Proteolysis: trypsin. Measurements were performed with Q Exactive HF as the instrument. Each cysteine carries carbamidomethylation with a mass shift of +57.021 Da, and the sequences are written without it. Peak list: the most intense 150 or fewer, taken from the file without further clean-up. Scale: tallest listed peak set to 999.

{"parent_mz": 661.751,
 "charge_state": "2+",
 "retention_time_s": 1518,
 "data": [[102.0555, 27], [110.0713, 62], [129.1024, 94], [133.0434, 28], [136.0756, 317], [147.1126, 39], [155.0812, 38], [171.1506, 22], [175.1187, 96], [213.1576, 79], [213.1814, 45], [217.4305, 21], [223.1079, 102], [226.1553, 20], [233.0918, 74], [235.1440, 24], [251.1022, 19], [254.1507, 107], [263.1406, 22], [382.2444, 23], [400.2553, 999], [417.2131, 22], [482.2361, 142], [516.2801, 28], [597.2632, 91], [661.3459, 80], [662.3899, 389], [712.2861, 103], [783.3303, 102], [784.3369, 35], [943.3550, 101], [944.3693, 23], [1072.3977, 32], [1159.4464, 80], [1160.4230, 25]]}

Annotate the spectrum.
175.1187 y1 +R, 482.2361 y4 +GSY, 597.2632 y5 +D, 712.2861 y6 +D, 783.3303 y7 +A, 943.3550 y8 +C, 1072.3977 y9 +E, 1159.4464 y10 +S, 251.1022 b2 +YS, 233.0918 b2-H2O, 223.1079 a2, 102.0555 imm. E, 133.0434 imm. C(cam), 136.0756 imm. Y, 784.3369 y7 13C

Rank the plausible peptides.
YSECADDGSYR
Probability: 0.99

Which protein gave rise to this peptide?
Thyroglobulin type-1 domain-containing protein (DPMN_080232, A0A9D4BTN7), residues 137 to 147.

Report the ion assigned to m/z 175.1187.
The annotation at m/z 175.1187 is y1, which stands for the last residue (R), charge 1+.

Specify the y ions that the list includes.
y1, y4, y5, y6, y7, y8, y9 and y10.